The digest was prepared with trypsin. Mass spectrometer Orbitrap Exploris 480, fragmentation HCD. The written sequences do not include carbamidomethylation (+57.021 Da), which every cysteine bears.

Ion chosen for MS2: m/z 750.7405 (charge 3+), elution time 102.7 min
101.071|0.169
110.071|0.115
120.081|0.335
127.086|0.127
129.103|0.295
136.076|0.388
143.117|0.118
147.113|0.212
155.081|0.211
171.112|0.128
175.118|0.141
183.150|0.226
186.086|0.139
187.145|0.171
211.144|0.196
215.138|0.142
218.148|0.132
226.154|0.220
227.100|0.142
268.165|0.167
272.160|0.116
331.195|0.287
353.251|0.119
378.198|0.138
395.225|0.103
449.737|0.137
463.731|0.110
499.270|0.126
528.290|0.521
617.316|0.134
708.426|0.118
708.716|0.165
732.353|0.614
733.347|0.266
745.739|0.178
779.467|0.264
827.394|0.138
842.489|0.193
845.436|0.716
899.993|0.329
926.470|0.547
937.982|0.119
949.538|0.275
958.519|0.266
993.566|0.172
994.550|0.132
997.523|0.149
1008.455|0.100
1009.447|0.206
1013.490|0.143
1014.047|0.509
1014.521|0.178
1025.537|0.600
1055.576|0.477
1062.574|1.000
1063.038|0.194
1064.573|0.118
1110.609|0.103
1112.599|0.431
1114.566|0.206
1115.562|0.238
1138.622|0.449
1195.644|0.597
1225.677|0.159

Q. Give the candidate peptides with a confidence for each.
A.
* VGNGLDRDVVLGPLIDDNAVAK (confident)

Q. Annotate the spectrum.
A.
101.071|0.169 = unassigned
110.071|0.115 = unassigned
120.081|0.335 = unassigned
127.086|0.127 = internal GP-CO
129.103|0.295 = a2
136.076|0.388 = unassigned
143.117|0.118 = internal GL-CO
147.113|0.212 = y1
155.081|0.211 = internal GP
171.112|0.128 = internal GL
175.118|0.141 = unassigned
183.150|0.226 = internal PL-CO
186.086|0.139 = internal NA
187.145|0.171 = unassigned
211.144|0.196 = internal PL
215.138|0.142 = unassigned
218.148|0.132 = y2
226.154|0.220 = unassigned
227.100|0.142 = unassigned
268.165|0.167 = internal LGP
272.160|0.116 = unassigned
331.195|0.287 = unassigned
353.251|0.119 = unassigned
378.198|0.138 = unassigned
395.225|0.103 = unassigned
449.737|0.137 = unassigned
463.731|0.110 = unassigned
499.270|0.126 = unassigned
528.290|0.521 = y10^2+
617.316|0.134 = unassigned
708.426|0.118 = unassigned
708.716|0.165 = unassigned
732.353|0.614 = y7
733.347|0.266 = unassigned
745.739|0.178 = unassigned
779.467|0.264 = unassigned
827.394|0.138 = b8
842.489|0.193 = unassigned
845.436|0.716 = y8
899.993|0.329 = unassigned
926.470|0.547 = b9
937.982|0.119 = unassigned
949.538|0.275 = unassigned
958.519|0.266 = y9
993.566|0.172 = unassigned
994.550|0.132 = unassigned
997.523|0.149 = unassigned
1008.455|0.100 = unassigned
1009.447|0.206 = unassigned
1013.490|0.143 = unassigned
1014.047|0.509 = unassigned
1014.521|0.178 = unassigned
1025.537|0.600 = b10
1055.576|0.477 = y10
1062.574|1.000 = unassigned
1063.038|0.194 = unassigned
1064.573|0.118 = unassigned
1110.609|0.103 = unassigned
1112.599|0.431 = y11
1114.566|0.206 = unassigned
1115.562|0.238 = unassigned
1138.622|0.449 = b11
1195.644|0.597 = b12
1225.677|0.159 = y12